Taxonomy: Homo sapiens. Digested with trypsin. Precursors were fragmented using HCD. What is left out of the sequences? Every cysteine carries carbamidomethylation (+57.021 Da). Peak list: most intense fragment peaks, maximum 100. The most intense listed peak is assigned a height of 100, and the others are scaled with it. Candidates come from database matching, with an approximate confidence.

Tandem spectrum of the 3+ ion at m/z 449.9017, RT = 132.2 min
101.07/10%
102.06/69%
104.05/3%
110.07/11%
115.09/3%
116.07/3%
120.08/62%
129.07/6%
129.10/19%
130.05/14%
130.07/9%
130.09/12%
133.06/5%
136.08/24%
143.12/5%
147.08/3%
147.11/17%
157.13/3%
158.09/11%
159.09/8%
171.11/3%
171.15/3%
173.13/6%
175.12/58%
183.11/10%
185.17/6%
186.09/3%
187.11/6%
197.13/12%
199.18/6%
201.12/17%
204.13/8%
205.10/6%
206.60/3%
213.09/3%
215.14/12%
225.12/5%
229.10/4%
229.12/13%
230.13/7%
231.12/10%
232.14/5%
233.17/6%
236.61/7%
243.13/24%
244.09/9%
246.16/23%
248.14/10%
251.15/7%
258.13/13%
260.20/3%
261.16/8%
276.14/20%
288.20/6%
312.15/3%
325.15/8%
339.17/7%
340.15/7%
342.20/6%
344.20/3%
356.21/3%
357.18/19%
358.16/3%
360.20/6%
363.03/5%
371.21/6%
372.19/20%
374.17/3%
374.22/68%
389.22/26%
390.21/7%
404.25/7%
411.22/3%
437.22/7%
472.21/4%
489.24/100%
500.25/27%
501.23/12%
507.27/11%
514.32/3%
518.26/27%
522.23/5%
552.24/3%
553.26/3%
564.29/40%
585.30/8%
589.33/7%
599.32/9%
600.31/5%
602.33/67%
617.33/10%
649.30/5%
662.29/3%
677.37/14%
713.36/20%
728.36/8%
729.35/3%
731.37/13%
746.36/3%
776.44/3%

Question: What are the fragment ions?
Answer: 101.07 a1; 102.06 imm(E); 120.08 imm(F); 158.09 y1-NH3; 175.12 y1; 201.12 int(EV-CO); 215.14 int(LE-CO); 225.12 int(LE-H2O); 229.12 int(EV); 233.17 int(FL-CO); 236.61 y4-NH3 2+; 243.13 int(LE); 244.09 int(DQ); 246.16 y2; 248.14 a2; 258.13 b2-H2O; 261.16 int(FL); 276.14 b2; 340.15 int(EVE-H2O); 342.20 int(LEV); 356.21 y3-H2O; 358.16 int(EVE); 371.21 b3-H2O; 372.19 b3-NH3; 374.22 y3; 389.22 b3; 390.21 int(FLE); 489.24 y4; 500.25 b4-H2O; 501.23 b4-NH3; 518.26 b4; 585.30 y5-NH3; 589.33 a5; 599.32 b5-H2O; 600.31 b5-NH3; 602.33 y5; 617.33 b5; 713.36 y6-H2O; 728.36 b6-H2O; 729.35 b6-NH3; 731.37 y6

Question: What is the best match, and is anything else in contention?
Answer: QFLEVELDQAR (prob. 99%)

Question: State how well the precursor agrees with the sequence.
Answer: theoretical_mz=449.9016; error=+0.2 ppm.

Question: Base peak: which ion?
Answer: The annotation at m/z 489.24 is y4, which stands for the last 4 residues (DQAR), charge 1+.